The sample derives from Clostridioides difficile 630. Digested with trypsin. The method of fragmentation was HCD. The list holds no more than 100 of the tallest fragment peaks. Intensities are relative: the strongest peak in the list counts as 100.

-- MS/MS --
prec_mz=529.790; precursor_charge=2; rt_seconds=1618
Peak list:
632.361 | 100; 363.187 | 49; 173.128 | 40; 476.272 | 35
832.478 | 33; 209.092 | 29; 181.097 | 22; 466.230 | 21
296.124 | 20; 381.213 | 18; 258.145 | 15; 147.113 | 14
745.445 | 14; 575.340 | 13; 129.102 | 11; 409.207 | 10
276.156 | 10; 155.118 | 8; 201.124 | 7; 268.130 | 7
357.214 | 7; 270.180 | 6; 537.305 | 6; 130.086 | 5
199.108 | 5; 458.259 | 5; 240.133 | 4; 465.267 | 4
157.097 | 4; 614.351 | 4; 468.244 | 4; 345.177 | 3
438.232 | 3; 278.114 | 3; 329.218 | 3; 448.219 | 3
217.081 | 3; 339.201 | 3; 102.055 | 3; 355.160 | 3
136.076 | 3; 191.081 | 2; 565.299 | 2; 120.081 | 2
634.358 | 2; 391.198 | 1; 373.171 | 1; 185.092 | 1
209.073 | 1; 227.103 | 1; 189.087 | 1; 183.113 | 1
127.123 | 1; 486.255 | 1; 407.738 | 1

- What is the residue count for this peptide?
  Residues: 10.

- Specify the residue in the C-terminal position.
  The residue is lysine (K).

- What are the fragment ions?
  y1 +K	147.113
y2 +E	276.156
y3 +S	363.187
y4 +I	476.272
y5 +V	575.340
y6 +G	632.361
y7 +L	745.445
y8 +S	832.478
y9++ +P	465.267
b2 +EP	227.103
y1-H2O	129.102
y1-NH3	130.086
y2-H2O	258.145
y3-H2O	345.177
y4-H2O	458.259
y6-H2O	614.351
y8-H2O++	407.738
b2-H2O	209.092
b3-H2O	296.124
b4-H2O	409.207
b5-H2O	466.230
b6-H2O	565.299
a1	102.055
a2	199.108
internal-GV	157.097
internal-SL-CO	173.128
internal-SL-H2O	183.113
internal-PS	185.092
internal-SE-CO	189.087
internal-SL	201.124
internal-SE	217.081
internal-LGV	270.180
internal-SLGV	357.214

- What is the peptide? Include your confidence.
  EPSLGVISEK [firm]